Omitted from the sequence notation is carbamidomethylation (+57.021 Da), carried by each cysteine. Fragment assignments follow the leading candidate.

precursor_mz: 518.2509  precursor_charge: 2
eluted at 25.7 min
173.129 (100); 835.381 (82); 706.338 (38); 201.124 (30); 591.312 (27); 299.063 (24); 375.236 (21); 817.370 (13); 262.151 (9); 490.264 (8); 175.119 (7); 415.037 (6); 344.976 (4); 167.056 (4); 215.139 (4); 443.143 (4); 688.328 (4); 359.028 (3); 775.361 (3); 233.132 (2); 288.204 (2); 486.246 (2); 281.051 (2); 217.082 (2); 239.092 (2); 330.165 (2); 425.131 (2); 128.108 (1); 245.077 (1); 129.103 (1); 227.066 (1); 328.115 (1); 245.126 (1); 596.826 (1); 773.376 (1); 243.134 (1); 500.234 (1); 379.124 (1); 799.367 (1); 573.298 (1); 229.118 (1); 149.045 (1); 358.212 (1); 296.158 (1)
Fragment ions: {"a2": 173.129, "y7": 835.381, "y6": 706.338, "b2": 201.124, "y5": 591.312, "y3": 375.236, "y7-H2O": 817.370, "y2": 262.151, "y4": 490.264, "y1": 175.119, "internal LE-CO": 215.139, "y6-H2O": 688.328, "internal DT": 217.082, "b3": 330.165, "internal ED": 245.077, "internal ED-H2O": 227.066, "y2-NH3": 245.126, "internal LE": 243.134, "y5-H2O": 573.298, "internal DL": 229.118, "y3-NH3": 358.212, "y5++": 296.158}
First choice: SLEDTDLSR
Assignment confidence: 99%
Other candidates: none
PTMs: none
Formula: C41H70N12O19
Theoretical neutral mass: 1034.4880 Da
Error: -0.7 ppm
Matched intensity: 84%
Bonds covered: 7 of 8
Source protein: Monoacylglycerol lipase ABHD2 (ABHD2, P08910)
Location: 285-293
Organism: Homo sapiens
Measured neutral mass: 1034.487 Da
Stretches of unproven order: S1-L2

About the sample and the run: Derived from Homo sapiens. How were the ions fragmented? By HCD.